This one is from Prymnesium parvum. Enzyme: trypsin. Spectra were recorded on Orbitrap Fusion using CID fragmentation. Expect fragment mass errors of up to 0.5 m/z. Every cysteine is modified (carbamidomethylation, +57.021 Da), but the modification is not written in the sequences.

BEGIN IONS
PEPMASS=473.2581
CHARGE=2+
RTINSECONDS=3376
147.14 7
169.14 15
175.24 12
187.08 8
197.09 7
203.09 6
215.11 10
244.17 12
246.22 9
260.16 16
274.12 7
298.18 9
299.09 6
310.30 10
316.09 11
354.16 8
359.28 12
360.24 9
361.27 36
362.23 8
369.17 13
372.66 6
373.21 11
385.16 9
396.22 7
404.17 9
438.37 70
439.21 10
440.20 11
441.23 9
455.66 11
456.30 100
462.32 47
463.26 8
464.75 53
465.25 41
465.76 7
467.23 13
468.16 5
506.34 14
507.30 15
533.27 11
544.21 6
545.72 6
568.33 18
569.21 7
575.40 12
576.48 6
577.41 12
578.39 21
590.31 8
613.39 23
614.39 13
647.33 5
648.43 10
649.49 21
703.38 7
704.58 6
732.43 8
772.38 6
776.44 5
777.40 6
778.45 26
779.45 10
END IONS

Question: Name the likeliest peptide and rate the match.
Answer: APEAAFLAR (firm)

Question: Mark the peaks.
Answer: b2 (169.14), y1 (175.24), y2 (246.22), b3 (298.18), y3 (359.28), b4 (369.17), b5 (440.20), prec-H2O²⁺ (464.75), y4 (506.34), y5 (577.41), y6 (648.43), y7 (777.40)

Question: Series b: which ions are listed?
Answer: b2, b3, b4 and b5.

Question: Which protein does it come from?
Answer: Coatomer subunit beta' (AB1Y20_023666, A0AB34JF09), residues 751 to 759.